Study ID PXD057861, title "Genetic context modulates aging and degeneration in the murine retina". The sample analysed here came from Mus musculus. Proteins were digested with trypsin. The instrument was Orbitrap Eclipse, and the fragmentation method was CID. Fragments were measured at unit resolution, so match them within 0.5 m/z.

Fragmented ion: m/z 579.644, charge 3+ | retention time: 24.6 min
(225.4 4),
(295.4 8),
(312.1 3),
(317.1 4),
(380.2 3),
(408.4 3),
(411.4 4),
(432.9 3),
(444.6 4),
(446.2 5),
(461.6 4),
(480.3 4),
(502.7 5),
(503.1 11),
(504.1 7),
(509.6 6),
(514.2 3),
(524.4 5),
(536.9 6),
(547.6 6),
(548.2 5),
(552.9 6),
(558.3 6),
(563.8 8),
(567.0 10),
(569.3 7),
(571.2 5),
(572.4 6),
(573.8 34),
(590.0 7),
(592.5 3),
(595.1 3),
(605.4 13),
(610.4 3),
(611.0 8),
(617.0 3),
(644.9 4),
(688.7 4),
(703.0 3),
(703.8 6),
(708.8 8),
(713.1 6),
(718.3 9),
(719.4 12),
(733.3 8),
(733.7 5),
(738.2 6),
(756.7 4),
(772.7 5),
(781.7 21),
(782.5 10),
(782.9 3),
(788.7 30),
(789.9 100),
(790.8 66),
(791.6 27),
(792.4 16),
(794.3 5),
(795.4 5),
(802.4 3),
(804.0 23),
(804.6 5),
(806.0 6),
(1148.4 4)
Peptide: (tmtpro)-RQVQGMQSSQQR (confidence 0.99)
Molecular formula: C63[13C]7H122N24[15N]2O23S
Explained intensity: 22%
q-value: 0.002
Source protein: V-type proton ATPase subunit G 2 (Atp6v1g2, Q9WTT4)
Position in protein: 79-90
Neutral mass: 1735.910 Da
Fragment ions: 573.8: p-H2O+++; 781.7: b11++; 605.4: y5; 503.1: b6++; 567.0: b7++; 718.3: b10++; 295.4: b2++; 708.8: b10-H2O++; 733.3: y6; 572.4: b2-NH3; 1148.4: y10; 432.9: y7++; 610.4: b8++